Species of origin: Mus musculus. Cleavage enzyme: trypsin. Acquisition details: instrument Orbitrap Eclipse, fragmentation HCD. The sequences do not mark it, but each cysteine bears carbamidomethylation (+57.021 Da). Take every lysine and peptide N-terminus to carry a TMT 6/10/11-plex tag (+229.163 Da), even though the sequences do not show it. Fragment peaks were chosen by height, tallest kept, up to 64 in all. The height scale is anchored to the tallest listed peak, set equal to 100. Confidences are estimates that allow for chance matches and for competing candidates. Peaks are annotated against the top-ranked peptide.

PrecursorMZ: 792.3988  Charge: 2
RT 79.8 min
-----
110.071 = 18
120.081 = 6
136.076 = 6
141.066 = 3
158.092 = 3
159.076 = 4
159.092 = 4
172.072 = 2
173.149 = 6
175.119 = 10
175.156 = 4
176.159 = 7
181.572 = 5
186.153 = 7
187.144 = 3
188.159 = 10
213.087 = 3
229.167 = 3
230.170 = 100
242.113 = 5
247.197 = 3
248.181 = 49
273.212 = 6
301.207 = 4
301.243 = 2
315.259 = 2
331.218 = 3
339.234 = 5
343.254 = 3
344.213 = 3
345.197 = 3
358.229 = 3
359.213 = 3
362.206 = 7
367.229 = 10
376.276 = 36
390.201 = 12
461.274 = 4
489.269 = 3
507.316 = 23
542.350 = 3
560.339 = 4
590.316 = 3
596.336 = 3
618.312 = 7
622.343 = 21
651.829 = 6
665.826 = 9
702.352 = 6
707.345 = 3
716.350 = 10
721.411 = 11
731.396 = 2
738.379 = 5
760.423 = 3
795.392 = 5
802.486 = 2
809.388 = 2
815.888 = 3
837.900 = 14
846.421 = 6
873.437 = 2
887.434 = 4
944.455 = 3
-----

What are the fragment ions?
159.092 immonium W
230.170 whole tag
362.206 a1
376.276 y1
390.201 b1
461.274 a2
489.269 b2
560.339 y2-H2O
590.316 a3
618.312 b3
731.396 b4
738.379 y3
846.421 b5

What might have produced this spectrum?
CVELDCW[Oxidation]K
Match confidence: fairly high

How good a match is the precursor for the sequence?
The calculated m/z equals 792.4017; accordingly, the error equals -3.7 ppm.

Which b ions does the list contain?
b1, b2, b3, b4 and b5.